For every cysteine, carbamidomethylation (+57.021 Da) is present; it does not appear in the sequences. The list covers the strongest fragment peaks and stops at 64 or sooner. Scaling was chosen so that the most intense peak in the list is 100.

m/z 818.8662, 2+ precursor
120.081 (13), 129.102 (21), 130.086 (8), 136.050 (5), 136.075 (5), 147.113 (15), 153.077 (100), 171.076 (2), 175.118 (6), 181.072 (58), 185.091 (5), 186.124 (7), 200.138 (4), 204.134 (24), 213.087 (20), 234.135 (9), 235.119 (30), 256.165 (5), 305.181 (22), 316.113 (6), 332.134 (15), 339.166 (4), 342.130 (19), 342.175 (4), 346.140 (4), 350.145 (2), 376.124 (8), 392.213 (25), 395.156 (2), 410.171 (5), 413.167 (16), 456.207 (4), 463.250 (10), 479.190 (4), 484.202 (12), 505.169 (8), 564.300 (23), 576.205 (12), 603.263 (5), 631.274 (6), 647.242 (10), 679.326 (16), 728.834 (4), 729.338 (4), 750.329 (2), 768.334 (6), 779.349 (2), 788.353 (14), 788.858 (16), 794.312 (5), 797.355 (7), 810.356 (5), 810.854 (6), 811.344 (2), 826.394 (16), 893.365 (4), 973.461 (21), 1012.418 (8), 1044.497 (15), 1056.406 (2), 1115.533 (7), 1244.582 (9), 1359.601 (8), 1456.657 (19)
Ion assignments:
* 147.113 = y1
* 204.134 = y2
* 305.181 = y3
* 392.213 = y4
* 463.250 = y5
* 564.300 = y6
* 679.326 = y7
* 826.394 = y8
* 973.461 = y9
* 1044.497 = y10
* 1115.533 = y11
* 1244.582 = y12
* 1359.601 = y13
* 1456.657 = y14
* 728.834 = y14++
* 181.072 = b1
* 129.102 = y1-H2O
* 130.086 = y1-NH3
* 186.124 = y2-H2O
* 153.077 = a1
* 810.356 = precursor-NH3++
* 185.091 = int PD-CO
* 213.087 = int PD
* 316.113 = int DEA
* 342.130 = int PDE
* 410.171 = int FFD
* 413.167 = int PDEA
* 484.202 = int PDEAA
* 631.274 = int PDEAAF
* 120.081 = imm. F
* 729.338 = y14++ iso1
* 810.854 = precursor-NH3++ iso1
Peptide matches: {"(carb)-HPDEAAFFDTASTGK": "99%"}
Modifications: carbamylation on the N-terminus | Precursor mass error: +0.8 ppm | Explained intensity: 72% | Cleavages seen: 14 of 14 | From protein: Fibrinogen alpha chain (FGA, P02671) | Protein positions: 513-527 | Taxon: Homo sapiens | Measured neutral mass: 1635.718 Da | Order not fixed by the main ion series: none

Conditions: This one is from Homo sapiens. Sample conditions: material: lung tissue; clinical group: lung squamous cell carcinoma tumor; method: label-free LC-MS/MS, Q Exactive, basic reversed-phase fractionation; fraction: bRPLC fraction 04. The proteins were cleaved with trypsin. Fragment ions were generated by HCD.